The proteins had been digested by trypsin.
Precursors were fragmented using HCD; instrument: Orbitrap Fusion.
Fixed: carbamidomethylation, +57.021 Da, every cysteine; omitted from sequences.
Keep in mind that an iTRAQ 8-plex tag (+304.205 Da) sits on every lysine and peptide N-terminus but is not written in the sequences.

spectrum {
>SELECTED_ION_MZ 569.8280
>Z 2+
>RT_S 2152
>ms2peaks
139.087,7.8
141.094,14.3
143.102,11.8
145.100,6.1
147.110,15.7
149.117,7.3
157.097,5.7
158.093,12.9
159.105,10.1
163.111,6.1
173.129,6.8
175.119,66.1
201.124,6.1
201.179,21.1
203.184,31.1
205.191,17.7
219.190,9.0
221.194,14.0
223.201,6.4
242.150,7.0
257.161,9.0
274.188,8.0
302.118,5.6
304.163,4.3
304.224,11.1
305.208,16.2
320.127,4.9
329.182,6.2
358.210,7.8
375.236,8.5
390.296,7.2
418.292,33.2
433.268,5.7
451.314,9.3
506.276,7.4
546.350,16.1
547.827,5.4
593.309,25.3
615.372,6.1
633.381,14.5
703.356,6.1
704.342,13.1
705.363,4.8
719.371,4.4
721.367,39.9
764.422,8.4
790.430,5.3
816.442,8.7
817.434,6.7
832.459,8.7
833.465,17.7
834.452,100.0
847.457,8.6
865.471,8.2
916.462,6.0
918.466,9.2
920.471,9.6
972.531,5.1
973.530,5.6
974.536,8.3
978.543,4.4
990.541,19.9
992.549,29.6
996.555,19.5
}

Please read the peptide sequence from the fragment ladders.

At charge 2+, a precursor m/z of 569.8280 gives a neutral mass of 1137.641 Da.

The y ladder begins at 19.018 (water plus a proton) and is read from the C-terminus:
y1 175.119: +156.101 = R
y2 274.188: +99.069 = V
y3 375.236: +101.048 = T
y4 506.276: +131.040 = M
y5 593.309: +87.033 = S
y6 721.367: +128.058 = Q
MH+ minus the last y ion: 417.28 = L/I with the terminal +304.21

b series, read from the N-terminus, beginning at a proton (1.007):
b1 418.292: +417.285 = L/I with the terminal +304.21
b2 546.350: +128.058 = Q
b3 633.381: +87.031 = S
b4 764.422: +131.041 = M
b5 865.471: +101.049 = T
From the last b ion to the whole peptide (MH+ - H2O): 255.17 = maybe R + V; order not shown

Answer: the peptide is LQSMTVR, with calculated mass 1137.648 Da. The steps do not tell L from I, so the letters chosen there are not shown by the ladders.

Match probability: 99%
Fragment matches:
* 175.119 = y1
* 274.188 = y2
* 375.236 = y3
* 506.276 = y4
* 593.309 = y5
* 721.367 = y6
* 418.292 = b1
* 546.350 = b2
* 633.381 = b3
* 764.422 = b4
* 865.471 = b5
* 158.093 = y1-NH3
* 257.161 = y2-NH3
* 358.210 = y3-NH3
* 703.356 = y6-H2O
* 704.342 = y6-NH3
* 615.372 = b3-H2O
* 847.457 = b5-H2O
* 302.118 = SMT-H2O internal
* 320.127 = SMT internal